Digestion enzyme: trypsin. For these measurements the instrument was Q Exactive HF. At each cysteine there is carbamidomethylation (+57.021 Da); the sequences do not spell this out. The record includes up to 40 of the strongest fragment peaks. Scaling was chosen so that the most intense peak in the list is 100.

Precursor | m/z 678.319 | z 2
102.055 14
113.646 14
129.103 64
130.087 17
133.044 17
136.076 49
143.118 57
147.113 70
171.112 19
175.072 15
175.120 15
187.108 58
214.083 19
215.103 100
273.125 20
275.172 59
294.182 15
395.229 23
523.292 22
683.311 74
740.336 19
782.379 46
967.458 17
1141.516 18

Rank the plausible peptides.
  VDSSGQVCGATFK: 0.99

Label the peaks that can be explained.
b2 at 215.103, y6 at 683.311, y1 at 147.113, y1-H2O at 129.103, a2 at 187.108, y7 at 782.379, y3 at 395.229, y5 at 523.292, y11 at 1141.516, y9 at 967.458, imm C(cam) at 133.044, y1-NH3 at 130.087, y2 at 294.182, internal SS at 175.072

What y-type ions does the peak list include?
y1, y2, y3, y5, y6, y7, y9 and y11.

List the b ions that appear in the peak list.
b2.

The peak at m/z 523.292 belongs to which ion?
Peak m/z 523.292 -> y5: the last 5 residues (GATFK), charge 1+.